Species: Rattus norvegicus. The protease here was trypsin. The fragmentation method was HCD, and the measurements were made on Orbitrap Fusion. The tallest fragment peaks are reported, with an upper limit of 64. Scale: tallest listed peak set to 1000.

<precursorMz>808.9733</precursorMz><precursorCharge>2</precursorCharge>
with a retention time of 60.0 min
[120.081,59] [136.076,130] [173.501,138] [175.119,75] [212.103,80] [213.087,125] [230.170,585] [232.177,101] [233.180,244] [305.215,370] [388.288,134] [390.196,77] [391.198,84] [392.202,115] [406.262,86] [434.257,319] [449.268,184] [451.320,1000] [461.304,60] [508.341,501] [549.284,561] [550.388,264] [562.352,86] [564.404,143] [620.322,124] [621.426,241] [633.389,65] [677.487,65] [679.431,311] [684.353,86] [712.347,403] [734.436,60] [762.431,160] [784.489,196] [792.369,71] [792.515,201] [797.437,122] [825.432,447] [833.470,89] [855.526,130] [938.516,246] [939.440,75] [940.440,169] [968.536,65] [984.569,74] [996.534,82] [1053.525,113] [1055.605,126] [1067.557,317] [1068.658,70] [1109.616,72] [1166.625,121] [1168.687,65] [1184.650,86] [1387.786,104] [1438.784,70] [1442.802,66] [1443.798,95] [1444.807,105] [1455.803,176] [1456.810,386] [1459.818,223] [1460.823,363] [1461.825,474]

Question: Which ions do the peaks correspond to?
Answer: 136.076 [immonium Y] | 305.215 [cleaved tag] | 406.262 [a1+] | 434.257 [b1+] | 451.320 [y1+] | 549.284 [b2+] | 550.388 [y2+] | 679.431 [y3+] | 684.353 [a3+] | 712.347 [b3+] | 792.515 [y4+] | 797.437 [a4+] | 825.432 [b4+] | 938.516 [b5+] | 1067.557 [b6+] | 1068.658 [y6+] | 1166.625 [b7+]

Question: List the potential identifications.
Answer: [TMTpro]-EDYIIEVK[TMTpro] 99%

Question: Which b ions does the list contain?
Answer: b1, b2, b3, b4, b5, b6 and b7.

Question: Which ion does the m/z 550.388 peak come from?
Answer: m/z: 550.388 | Ion: y2+ | Description: the last 2 residues (VK), charge 1+

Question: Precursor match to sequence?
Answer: Error in ppm: +0.1 (calculated m/z 808.9732).